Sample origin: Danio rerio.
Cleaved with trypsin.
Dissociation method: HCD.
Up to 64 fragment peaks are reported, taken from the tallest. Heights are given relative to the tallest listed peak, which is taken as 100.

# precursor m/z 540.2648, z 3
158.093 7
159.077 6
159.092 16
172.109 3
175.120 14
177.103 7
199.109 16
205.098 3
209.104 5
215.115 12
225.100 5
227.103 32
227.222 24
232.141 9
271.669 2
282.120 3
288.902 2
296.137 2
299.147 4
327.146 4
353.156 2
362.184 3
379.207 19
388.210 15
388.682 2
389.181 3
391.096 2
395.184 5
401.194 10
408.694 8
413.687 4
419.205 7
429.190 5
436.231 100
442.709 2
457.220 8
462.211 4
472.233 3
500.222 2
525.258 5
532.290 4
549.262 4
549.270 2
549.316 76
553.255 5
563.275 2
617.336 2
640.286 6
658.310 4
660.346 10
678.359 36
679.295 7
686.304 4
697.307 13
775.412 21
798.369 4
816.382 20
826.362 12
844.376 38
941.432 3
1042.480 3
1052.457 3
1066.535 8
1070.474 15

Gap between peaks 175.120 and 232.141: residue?
The spacing comes out at 57.021. That corresponds to glycine (G), residue mass 57.021.

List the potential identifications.
GTWAHSGFPEIGFGR
Reliability: almost certain

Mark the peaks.
y1 (175.120), y2 (232.141), y3 (379.207), y4 (436.231), y5 (549.316), y6 (678.359), y7 (775.412), y7²⁺ (388.210), y10 (1066.535), b2 (159.077), b5 (553.255), b6 (640.286), b7 (697.307), b8 (844.376), b9 (941.432), b10 (1070.474), y1-NH3 (158.093), y2-NH3 (215.115), y3-NH3 (362.184), y4-NH3 (419.205), y5-NH3 (532.290), y6-H2O (660.346), y10-NH3²⁺ (525.258), b3-H2O (327.146), b7-H2O (679.295), b8-H2O (826.362), b8-H2O²⁺ (413.687), b9-H2O²⁺ (462.211), b10-H2O (1052.457), a8 (816.382), a10 (1042.480), internal-GF-CO (177.103), internal-PE-CO (199.109), internal-GF (205.098), internal-AH (209.104), internal-HS (225.100), internal-PE (227.103), internal-HSG (282.120), internal-AHS (296.137), internal-AHSG (353.156), internal-SGFP (389.181), internal-WAH (395.184), internal-HSGF (429.190), imm(W) (159.092)